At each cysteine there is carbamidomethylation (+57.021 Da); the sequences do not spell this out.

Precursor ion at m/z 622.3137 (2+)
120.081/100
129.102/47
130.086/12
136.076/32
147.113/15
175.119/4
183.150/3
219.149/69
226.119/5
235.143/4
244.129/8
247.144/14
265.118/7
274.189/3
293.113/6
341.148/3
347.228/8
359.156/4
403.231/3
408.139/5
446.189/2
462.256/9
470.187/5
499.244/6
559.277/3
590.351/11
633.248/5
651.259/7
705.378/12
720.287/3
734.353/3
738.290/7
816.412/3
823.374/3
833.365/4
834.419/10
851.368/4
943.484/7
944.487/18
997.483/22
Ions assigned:
147.113 y1 +K
347.228 y3 +SI
462.256 y4 +D
590.351 y5 +K
705.378 y6 +D
834.419 y7 +E
997.483 y8 +Y
499.244 y8++
247.144 b2 +FV
129.102 y1-H2O
130.086 y1-NH3
816.412 y7-H2O
219.149 a2
244.129 internal-DK
265.118 internal-YE-CO
293.113 internal-YE
359.156 internal-DKD
408.139 internal-YED
446.189 internal-DKDS
120.081 immonium F
136.076 immonium Y
Sequences that fit:
  FVYEDKDSIK, 99%
Modifications: none | Calculated monoisotopic mass: 1242.6132 Da | Precursor mass error: -0.3 ppm | Explained intensity: 81% | Cleavages seen: 7 of 9 | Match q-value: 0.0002 | Taxon: Treponema denticola | Residues the ladder does not order: F1-V2, S8-I9

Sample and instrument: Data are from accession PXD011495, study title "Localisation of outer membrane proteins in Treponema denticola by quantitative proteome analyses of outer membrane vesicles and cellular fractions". Biological source: Treponema denticola ATCC 35405. Recorded for this sample: strain: ATCC 35405. Enzymatic digestion was performed using trypsin. The instrument in this experiment was Q Exactive.